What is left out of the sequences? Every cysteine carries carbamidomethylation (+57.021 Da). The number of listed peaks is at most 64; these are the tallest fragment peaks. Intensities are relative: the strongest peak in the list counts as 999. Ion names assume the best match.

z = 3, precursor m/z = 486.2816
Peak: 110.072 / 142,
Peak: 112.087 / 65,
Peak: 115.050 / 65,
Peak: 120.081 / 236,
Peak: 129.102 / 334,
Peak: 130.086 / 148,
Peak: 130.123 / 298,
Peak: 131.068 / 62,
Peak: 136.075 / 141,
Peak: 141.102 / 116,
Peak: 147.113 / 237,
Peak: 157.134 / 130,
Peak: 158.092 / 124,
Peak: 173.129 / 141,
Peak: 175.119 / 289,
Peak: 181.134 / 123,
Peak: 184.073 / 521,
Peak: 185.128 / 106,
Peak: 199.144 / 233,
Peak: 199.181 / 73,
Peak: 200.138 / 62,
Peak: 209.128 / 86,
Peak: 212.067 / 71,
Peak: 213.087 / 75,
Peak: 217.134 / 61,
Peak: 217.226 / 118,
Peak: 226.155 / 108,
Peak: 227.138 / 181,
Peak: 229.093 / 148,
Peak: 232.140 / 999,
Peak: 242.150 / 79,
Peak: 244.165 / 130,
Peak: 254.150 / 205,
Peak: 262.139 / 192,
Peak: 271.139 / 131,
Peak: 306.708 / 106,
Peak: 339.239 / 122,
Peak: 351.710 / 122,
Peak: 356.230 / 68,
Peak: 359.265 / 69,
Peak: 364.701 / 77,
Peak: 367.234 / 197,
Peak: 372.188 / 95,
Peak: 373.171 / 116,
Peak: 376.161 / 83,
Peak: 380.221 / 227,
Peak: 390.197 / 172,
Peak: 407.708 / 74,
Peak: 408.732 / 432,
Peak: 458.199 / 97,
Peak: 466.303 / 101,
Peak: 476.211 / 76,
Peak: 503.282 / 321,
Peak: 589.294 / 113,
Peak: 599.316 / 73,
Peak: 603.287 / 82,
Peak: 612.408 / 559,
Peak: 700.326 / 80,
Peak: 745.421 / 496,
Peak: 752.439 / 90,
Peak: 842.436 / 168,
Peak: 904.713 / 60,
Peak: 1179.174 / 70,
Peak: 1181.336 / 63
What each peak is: {"147.113": "y1 +K", "359.265": "y3 +IV", "612.408": "y6 +PGV", "306.708": "y6++", "229.093": "b2 +NN", "376.161": "b3 +F", "603.287": "b5 +NL", "129.102": "y1-H2O", "130.086": "y1-NH3", "212.067": "b2-NH3", "120.081": "imm. F"}
Likeliest peptide: NNFNLK[+114.0429]PGVIVK
Conf.: almost certain
Monoisotopic mass: 1455.8198 Da
Bond coverage: 6 of 11
From protein: S-adenosylmethionine synthase (A0A0F7SXZ6)
Neutral mass: 1455.823 Da
Order not fixed by the main ion series: N4-L5, P7-V9, I10-V11

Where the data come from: The specimen is from Phaffia rhodozyma. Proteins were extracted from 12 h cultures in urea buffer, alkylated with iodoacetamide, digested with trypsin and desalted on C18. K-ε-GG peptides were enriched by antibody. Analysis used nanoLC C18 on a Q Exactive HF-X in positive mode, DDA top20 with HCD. The protein sample was treated with trypsin for digestion. Instrument used: Q Exactive HF-X. Fragmentation used: HCD.